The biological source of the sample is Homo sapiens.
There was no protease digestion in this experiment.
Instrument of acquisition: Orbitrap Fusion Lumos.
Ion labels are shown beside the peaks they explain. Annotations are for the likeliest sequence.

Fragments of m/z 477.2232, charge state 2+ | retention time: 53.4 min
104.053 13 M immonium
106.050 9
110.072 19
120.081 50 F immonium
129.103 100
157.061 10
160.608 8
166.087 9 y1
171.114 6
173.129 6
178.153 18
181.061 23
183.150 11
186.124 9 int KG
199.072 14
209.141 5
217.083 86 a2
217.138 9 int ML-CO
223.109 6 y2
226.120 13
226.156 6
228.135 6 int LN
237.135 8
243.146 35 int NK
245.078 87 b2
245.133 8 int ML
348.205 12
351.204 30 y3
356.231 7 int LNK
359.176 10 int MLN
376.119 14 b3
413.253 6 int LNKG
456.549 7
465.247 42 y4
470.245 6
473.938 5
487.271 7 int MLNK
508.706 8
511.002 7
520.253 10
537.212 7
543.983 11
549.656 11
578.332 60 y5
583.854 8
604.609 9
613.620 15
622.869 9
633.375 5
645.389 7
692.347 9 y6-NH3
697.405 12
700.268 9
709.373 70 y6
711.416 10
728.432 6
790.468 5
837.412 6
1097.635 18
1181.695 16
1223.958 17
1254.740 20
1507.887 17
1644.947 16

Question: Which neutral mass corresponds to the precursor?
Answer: 952.432 Da, from (m/z − 1.00728) × 2.

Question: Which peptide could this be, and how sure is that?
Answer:
  DEMLNKGF - 99%

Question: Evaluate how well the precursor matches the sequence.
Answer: theoretical_mz=477.2235; error=-0.6 ppm.

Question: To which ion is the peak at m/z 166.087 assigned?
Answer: mz=166.087; ion=y1; description=the last residue (F), charge 1+